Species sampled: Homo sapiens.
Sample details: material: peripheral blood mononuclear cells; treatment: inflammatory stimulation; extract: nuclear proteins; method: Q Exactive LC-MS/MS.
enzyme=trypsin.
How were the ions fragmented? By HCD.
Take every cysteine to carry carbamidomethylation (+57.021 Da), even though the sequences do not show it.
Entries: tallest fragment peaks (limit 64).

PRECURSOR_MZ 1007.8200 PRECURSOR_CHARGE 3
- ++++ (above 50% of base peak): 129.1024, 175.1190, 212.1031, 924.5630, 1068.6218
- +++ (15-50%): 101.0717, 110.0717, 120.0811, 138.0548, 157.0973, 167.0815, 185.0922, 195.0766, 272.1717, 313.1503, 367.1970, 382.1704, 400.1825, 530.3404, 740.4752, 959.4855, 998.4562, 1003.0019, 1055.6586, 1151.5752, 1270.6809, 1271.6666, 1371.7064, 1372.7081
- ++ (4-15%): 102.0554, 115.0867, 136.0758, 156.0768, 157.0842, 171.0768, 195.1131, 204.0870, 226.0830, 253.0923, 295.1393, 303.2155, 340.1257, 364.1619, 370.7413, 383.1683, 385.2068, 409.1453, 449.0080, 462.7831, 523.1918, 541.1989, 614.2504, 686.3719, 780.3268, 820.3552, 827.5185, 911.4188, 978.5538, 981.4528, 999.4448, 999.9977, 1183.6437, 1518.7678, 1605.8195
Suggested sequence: [Acetyl]-M[Oxidation]QNNSSPSISPNTSFTSDGSPSPLGGIKR (highly likely, 90%)
Elemental formula: C125H201N37O48S
Calculated mass: 3020.4145 Da
Precursor mass error: +7.8 ppm
Matched intensity: 63%
Order taken from the database: M1-S6, P7-I9, P11-T13, G19-S20, P23-L24, G25-I27
Ion assignments: 101.0717 Q immonium | 120.0811 F immonium | 157.0973 int. SP-CO | 167.0815 int. SP-H2O | 175.1190 y1 | 185.0922 int. SP | 212.1031 int. PN | 295.1393 int. PNT-H2O | 303.2155 y2 | 313.1503 int. PNT | 370.7413 y7++ | 385.2068 int. SPSI | 400.1825 int. SPNT | 462.7831 y9++ | 530.3404 y5 | 686.3719 y14++ | 740.4752 y7 | 827.5185 y8 | 924.5630 y9 | 959.4855 y19++ | 1003.0019 y20++ | 1068.6218 y11 | 1151.5752 y23++ | 1183.6437 y12 | 1270.6809 y13 | 1371.7064 y14 | 1372.7081 y14 isotope | 1518.7678 y15 | 1605.8195 y16